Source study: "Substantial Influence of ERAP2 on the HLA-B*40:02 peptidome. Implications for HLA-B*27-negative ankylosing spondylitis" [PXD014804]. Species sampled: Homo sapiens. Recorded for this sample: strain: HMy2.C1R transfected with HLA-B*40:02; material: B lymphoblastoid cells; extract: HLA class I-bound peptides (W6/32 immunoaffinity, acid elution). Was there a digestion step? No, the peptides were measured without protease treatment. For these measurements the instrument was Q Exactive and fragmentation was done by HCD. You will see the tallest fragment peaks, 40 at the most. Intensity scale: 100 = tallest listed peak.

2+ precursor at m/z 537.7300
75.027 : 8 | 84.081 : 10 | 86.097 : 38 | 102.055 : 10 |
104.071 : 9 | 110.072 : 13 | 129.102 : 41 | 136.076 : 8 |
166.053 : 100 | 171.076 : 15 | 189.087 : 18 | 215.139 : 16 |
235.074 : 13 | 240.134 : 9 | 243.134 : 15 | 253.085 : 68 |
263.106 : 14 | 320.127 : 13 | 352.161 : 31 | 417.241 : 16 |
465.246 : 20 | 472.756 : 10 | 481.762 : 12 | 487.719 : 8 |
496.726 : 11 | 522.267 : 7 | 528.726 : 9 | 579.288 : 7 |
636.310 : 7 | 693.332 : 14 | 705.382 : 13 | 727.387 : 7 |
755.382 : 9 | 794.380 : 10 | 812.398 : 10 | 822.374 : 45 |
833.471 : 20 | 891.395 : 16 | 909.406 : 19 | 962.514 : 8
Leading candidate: VDHLGGGGESM[+15.9949]
Confidence: confident
PTMs: oxidation on M11; Theoretical neutral mass: 1073.4448 Da; Explained intensity: 61%; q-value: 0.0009; From protein: Trinucleotide repeat-containing gene 6A protein (TNRC6A, Q8NDV7); Precursor neutral mass: 1073.445 Da
Ions assigned: y1 = 166.05; y2 = 253.09; b3 = 352.16; b4 = 465.25; b5 = 522.27; b6 = 579.29; b7 = 636.31; b8 = 693.33; b9 = 822.37; b10 = 909.41; y2-CH4SO = 189.09; y2-H2O = 235.07; b10-H2O = 891.40; a9 = 794.38; parent-H2O++ = 528.73; immonium L/I = 86.10; immonium E = 102.06; immonium H = 110.07